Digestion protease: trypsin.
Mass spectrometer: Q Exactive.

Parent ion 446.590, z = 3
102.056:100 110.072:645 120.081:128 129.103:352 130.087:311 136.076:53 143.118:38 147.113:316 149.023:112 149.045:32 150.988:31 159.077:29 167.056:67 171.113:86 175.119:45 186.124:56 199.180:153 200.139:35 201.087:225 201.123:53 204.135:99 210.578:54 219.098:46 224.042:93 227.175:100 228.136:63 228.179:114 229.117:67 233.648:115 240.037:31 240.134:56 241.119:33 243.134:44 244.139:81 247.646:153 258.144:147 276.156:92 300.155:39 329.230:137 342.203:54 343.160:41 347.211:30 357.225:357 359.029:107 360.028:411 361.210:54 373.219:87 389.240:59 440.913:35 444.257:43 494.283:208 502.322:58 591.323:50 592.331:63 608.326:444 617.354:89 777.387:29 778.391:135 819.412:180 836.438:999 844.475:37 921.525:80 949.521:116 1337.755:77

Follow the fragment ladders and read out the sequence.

Taking the precursor at m/z 446.590 with its charge of 3+, we get a neutral mass of 1336.748 Da.

y-ion series, C-terminus onward, starting at 19.018 (water plus a proton):
y1 147.113: +128.095 = K
y2 276.156: +129.043 = E
y3 389.240: +113.084 = L/I
y4 502.322: +113.082 = L/I
y5 617.354: +115.032 = D
y7 844.475: +227.121 = a gap that could be A + R, or L/I + N, or Q + V
What remains between the final y ion and the whole peptide (MH+)? 493.28 = an unresolved gap

In the b series, reading runs from the N-terminus and begins at a proton (1.007):
b2 244.139: +243.132 = a gap that could be D + K, or R + S
b3 357.225: +113.086 = L/I
b4 494.283: +137.058 = H
b5 608.326: +114.043 = N
b7 836.438: +228.112 = a gap that could be D + L/I, or E + V, or M + P
b8 949.521: +113.083 = L/I
Subtract the last b ion from the whole peptide (MH+, less water): 370.22 = an unresolved gap

Given the precursor mass, the b ion at 608.326 and the y ion at 617.354 break bonds that are 113.08 apart: L/I

Result: (243.132 Da)LHNLDLLEK, incomplete where a mass is shown. L = Leu or Ile.

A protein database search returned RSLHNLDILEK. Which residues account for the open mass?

RS accounts for the 243.132 gap (calc. 243.133).
Its calculated mass is 1336.746 Da, and the precursor gives 1336.748.

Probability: 0.99
Fragment annotation: 102.06 Imm-E | 110.07 Imm-H | 129.10 y_1-H2O | 130.09 y_1-NH3 | 147.11 y_1 | 199.18 internal-IL-CO | 200.14 internal-NL-CO | 201.12 internal-SL | 227.18 internal-IL | 228.14 internal-NL | 229.12 internal-LD | 243.13 internal-LE | 244.14 b_2 | 247.65 b_4^2 | 258.14 y_2-H2O | 276.16 y_2 | 329.23 a_3 | 342.20 internal-LDI | 343.16 internal-NLD | 357.23 b_3 | 361.21 b_6^2 | 389.24 y_3 | 440.91 prec-NH3^3 | 494.28 b_4 | 502.32 y_4 | 608.33 b_5 | 617.35 y_5 | 819.41 b_7-NH3 | 836.44 b_7 | 844.48 y_7 | 921.53 a_8 | 949.52 b_8 | 1337.76 prec